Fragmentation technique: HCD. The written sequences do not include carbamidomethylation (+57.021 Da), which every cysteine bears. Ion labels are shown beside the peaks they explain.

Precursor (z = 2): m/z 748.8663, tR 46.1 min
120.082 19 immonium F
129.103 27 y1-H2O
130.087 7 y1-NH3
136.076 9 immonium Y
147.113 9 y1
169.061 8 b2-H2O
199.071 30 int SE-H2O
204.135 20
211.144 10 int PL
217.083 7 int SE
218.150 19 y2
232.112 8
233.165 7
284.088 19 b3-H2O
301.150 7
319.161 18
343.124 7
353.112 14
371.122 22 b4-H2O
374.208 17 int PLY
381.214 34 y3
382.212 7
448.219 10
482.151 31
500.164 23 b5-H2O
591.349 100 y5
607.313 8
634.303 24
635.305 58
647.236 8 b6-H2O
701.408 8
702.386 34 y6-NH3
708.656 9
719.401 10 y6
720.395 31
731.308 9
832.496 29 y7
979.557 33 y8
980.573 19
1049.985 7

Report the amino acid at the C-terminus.
K (lysine).

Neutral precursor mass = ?
Subtract 1.00728 from the m/z and multiply the result by 2: 1495.718 Da.

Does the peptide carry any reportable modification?
Modifications to report: none.

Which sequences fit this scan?
EGDSEFLQPLYAK [near certain, 99%]

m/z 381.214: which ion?
At m/z 381.214: y3, corresponding to the last 3 residues (YAK), charge 1+.

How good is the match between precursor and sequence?
The calculated value is m/z 748.8670, and the resulting error is -1.0 ppm.

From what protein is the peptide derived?
Delta-sarcoglycan (SGCD, Q92629), residues 79 to 91.

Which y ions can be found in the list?
y1, y2, y3, y5, y6, y7 and y8.